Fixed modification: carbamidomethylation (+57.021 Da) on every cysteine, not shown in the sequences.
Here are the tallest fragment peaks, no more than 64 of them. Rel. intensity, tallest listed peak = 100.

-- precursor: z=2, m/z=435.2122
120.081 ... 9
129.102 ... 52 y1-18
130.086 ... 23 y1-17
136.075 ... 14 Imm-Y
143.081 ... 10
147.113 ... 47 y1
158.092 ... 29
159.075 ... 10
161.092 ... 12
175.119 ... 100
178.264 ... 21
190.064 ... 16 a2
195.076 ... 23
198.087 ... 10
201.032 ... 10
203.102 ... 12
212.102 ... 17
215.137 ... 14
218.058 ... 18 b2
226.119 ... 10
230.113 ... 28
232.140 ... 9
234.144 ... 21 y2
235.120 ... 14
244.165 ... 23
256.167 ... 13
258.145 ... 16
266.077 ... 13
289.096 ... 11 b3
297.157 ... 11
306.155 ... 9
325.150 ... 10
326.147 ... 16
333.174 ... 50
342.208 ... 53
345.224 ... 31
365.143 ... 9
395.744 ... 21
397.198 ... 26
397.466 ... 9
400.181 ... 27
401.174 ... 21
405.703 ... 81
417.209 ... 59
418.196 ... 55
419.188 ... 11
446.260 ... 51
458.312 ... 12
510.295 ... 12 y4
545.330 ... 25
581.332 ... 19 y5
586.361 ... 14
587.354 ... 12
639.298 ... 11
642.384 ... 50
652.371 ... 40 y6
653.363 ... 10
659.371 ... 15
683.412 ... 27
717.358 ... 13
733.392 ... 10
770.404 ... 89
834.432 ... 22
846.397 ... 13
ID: GCAAIYSK
Probability: 0.90
Elemental formula: C37H60N10O12S
Theoretical neutral mass: 868.4113 Da
Precursor error: -1.7 ppm
Explained intensity: 18%
Protein match: Actin-like protein 7B (Actl7b, Q9QY83)
Observed mass: 868.410 Da
Residues the ladder does not order: G1-C2, I5-Y6

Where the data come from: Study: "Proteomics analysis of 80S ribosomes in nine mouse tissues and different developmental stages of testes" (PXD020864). The material is from Mus musculus. Experimental condition: material: testis; time: 4 weeks postnatal; extract: 80S ribosome (monosome) proteins. Digestion protease: trypsin. MS2 spectra: HCD, acquired on Orbitrap Fusion Lumos.